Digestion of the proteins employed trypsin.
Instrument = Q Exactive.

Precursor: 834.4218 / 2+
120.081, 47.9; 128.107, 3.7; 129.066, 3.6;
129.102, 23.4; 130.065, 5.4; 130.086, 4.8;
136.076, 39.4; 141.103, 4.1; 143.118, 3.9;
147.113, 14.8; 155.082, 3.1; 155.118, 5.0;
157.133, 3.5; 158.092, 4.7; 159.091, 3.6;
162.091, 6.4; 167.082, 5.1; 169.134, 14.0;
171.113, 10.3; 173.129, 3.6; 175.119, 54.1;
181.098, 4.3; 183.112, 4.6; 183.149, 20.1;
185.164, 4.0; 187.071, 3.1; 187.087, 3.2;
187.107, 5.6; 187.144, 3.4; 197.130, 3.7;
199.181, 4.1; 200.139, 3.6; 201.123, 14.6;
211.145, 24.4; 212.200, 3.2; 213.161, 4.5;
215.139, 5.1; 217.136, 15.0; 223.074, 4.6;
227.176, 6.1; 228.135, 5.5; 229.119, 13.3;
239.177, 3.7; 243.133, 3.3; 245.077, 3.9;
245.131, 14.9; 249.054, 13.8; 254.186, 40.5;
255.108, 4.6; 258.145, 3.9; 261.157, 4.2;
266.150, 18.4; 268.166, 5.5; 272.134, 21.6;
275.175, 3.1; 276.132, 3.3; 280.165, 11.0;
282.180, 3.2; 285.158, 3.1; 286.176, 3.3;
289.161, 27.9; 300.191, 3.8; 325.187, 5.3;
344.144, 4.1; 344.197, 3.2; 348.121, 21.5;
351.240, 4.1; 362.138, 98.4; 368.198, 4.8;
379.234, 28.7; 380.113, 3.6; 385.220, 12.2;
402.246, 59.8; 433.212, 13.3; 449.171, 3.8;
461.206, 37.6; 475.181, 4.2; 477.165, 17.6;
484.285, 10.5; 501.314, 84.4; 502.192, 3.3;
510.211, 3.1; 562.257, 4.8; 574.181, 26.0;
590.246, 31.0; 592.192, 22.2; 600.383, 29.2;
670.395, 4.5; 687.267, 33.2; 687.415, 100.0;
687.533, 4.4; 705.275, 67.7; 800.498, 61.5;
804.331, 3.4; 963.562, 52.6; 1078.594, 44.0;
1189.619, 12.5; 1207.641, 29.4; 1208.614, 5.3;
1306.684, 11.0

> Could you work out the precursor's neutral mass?
Applying (m/z − 1.00728) × 2 yields 1666.829 Da.

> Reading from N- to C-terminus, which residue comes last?
Arginine, i.e. R.

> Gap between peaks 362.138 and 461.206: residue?
Taking the difference yields 99.068, in agreement with valine (V), residue mass 99.068.

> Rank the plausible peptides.
- LPC[Trioxidation]VEDYLSVVLNR	0.90

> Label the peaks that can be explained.
687.415,y6
362.138,b3
501.314,y4
705.275,b6
800.498,y7
402.246,y3
175.119,y1
963.562,y8
1078.594,y9
136.076,imm(Y)
461.206,b4
687.267,b6-H2O
590.246,b5
1207.641,y10
600.383,y5
289.161,y2
211.145,b2
592.192,PC[Trioxidation]VED internal
272.134,y2-NH3
348.121,PC[Trioxidation]V internal
183.149,a2
477.165,PC[Trioxidation]VE internal
201.123,LS internal
249.054,PC[Trioxidation] internal
229.119,VE internal
433.212,a4
1189.619,y10-H2O
385.220,y3-NH3
484.285,y4-NH3
187.107,SV internal
268.166,SVV-H2O internal
228.135,LN internal
562.257,a5
158.092,y1-NH3
183.112,LS-H2O internal
213.161,VL internal
344.144,VED internal
185.164,VL-CO internal
245.077,ED internal
300.191,LSV internal
200.139,LN-CO internal
173.129,LS-CO internal
380.113,C[Trioxidation]VE internal
286.176,SVV internal
282.180,LSV-H2O internal

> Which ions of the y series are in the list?
y1, y2, y3, y4, y5, y6, y7, y8, y9 and y10.

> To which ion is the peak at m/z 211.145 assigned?
The peak at m/z 211.145 is assigned to b2, which represents the first 2 residues (LP), charge 1+.

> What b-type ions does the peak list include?
b2, b3, b4, b5 and b6.